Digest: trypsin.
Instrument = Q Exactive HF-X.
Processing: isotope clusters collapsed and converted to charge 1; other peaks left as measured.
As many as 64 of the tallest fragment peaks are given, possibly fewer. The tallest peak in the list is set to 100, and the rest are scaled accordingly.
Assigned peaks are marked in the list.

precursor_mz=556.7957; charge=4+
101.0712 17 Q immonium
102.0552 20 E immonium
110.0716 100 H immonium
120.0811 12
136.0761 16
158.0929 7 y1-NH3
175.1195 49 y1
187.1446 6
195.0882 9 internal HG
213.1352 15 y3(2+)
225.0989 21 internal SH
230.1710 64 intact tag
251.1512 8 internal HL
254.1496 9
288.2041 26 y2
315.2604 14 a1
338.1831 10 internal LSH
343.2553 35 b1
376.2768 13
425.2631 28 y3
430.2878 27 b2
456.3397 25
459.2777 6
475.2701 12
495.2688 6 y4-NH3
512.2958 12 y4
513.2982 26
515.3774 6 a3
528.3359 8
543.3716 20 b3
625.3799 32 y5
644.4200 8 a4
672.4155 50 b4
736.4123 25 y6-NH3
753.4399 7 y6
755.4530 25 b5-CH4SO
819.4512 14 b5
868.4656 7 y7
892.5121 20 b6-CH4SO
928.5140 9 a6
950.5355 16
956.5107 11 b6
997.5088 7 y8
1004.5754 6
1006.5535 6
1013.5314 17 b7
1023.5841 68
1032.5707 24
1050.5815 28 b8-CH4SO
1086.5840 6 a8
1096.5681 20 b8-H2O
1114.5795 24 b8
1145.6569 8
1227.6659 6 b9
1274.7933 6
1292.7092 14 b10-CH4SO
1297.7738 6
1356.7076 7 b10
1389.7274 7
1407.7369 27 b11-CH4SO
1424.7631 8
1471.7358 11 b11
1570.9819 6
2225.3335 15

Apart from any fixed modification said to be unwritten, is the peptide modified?
Yes, modified as follows: a TMT 6/10/11-plex tag on the N-terminus and oxidation on M5.

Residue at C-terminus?
Arginine, symbol R.

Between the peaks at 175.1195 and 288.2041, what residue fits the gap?
The observed gap, 113.0846, agrees with the residue mass of leucine or isoleucine (L/I), 113.0841.

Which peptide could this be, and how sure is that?
(tmt)-ISIEM(ox)HGTLEDQLSHLR, probability 99%

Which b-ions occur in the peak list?
b1, b2, b3, b4, b5, b6, b7, b8, b9, b10 and b11.

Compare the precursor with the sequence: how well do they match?
A theoretical m/z of 556.7953 puts the error at +0.7 ppm.

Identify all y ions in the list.
y1, y2, y3, y4, y5, y6, y7 and y8.

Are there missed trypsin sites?
Zero.